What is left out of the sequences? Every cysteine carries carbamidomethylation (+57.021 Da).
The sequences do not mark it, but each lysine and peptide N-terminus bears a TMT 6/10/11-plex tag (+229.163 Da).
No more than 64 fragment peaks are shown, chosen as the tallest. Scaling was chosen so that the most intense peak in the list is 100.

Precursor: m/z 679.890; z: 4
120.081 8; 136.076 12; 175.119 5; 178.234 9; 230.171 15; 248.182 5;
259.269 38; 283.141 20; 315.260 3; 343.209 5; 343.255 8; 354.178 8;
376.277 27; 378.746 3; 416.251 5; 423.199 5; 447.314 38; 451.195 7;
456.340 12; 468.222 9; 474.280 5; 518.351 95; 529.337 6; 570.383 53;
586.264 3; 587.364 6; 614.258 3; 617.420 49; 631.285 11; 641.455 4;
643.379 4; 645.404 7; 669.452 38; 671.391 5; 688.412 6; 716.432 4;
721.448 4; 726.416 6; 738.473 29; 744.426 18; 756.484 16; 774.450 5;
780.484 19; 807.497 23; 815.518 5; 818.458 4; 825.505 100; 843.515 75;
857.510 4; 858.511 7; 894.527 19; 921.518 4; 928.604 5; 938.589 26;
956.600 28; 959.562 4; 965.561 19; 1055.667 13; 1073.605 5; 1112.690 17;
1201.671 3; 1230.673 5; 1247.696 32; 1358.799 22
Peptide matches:
* IINVSSIVGVSGNPGQANYVAAK - 99%
Mods: only the fixed ones | Chemical formula: C115[13C]8H204N30[15N]2O36 | Calculated mass: 2715.5325 Da | Share of listed intensity explained: 77% | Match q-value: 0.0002 | Taxon: Bacillus subtilis
Assigned peaks: y1 +K 376.277; y2 +A 447.314; y3 +A 518.351; y4 +V 617.420; y5 +Y 780.484; y6 +N 894.527; y7 +A 965.561; y10 +PGQ 1247.696; b1 +I 343.255; b2 +I 456.340; b3 +N 570.383; b4 +V 669.452; b5 +S 756.484; b6 +S 843.515; b7 +I 956.600; b8 +V 1055.667; b9 +G 1112.690; y10-NH3 1230.673; b5-H2O 738.473; b6-H2O 825.505; b7-H2O 938.589; a1 315.260; a4 641.455; a6 815.518; a7 928.604; PGQ internal 283.141; PGQA internal 354.178; PGQAN internal 468.222; PGQANY internal 631.285; imm(Y) 136.076; whole tag 230.171

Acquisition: The sample under study is from Bacillus subtilis PY79. Proteins were cut into peptides with trypsin. Instrument | Orbitrap Fusion.